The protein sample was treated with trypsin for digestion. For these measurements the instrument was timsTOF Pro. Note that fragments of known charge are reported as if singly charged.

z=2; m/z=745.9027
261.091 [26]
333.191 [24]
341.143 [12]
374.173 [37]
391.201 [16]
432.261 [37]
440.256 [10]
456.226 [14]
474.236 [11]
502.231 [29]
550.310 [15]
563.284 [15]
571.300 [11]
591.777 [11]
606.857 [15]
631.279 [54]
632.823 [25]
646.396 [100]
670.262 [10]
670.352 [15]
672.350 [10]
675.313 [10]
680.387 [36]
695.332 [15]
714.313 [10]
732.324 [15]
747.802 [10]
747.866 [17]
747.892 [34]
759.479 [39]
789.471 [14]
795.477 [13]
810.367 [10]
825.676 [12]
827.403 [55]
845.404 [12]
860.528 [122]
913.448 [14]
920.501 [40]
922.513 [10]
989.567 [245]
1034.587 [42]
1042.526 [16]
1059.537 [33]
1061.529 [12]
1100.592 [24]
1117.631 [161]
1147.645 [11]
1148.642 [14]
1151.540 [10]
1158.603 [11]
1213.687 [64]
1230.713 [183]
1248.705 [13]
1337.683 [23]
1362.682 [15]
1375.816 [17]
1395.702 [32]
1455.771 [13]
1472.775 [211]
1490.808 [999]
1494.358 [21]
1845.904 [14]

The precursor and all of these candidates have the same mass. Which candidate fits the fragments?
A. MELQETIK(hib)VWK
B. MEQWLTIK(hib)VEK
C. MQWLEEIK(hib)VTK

Option A, MELQETIK(hib)VWK. Match counts for b and y ions: 17 for A, 3 for B and 1 for C.

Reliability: highly likely
Marked peaks:
y7 989.57
y9 1230.71
y8 1117.63
y6 860.53
y4 646.40
y9-NH3 1213.69
b7-H2O 827.40
b5 631.28
y5 759.48
b3 374.17
y3 432.26
y10²⁺ 680.39
b8 1059.54
b4 502.23
b2 261.09
y8-NH3 1100.59
y2 333.19
b8-NH3 1042.53
y9-H2O²⁺ 606.86
b6 732.32
y8-H2O²⁺ 550.31
b7 845.40
a4 474.24
b9 1158.60
b9-NH3²⁺ 571.30
b6-H2O 714.31